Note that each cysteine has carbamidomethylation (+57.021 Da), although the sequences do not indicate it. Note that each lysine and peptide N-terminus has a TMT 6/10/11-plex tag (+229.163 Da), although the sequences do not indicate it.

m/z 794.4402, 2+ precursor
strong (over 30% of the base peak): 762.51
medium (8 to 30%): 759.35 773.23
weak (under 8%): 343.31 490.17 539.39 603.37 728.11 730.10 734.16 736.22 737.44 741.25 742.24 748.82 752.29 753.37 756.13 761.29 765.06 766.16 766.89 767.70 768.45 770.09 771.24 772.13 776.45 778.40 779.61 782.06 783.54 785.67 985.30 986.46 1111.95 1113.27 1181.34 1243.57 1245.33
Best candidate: IM[Oxidation]IPSAQQEIGR, 0.90
Modified residues: oxidation on M2 | Chemical formula: C65[13C]4H119N18[15N]O21S | Theoretical neutral mass: 1586.8653 Da | Cleavages seen: 4 of 11 | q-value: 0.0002 | From protein: Ankyrin repeat domain-containing protein 50 (ANKRD50, Q9ULJ7) | Residues: 1330-1341 | Measured neutral mass: 1586.866 Da | Order not shown by the fragments: I1-M2, P4-A6, Q7-E9, I10-R12
Ions assigned: b2 at 490.17 | b3 at 603.37 | y6 at 730.10 | a5 at 759.35 | y9 at 985.30 | b9 at 1243.57

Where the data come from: The sample was taken from Homo sapiens. Digestion of the proteins employed trypsin. The measurements used Orbitrap Fusion as the mass spectrometer and CID for fragmentation. MS2 resolution: low (0.5 m/z tolerance).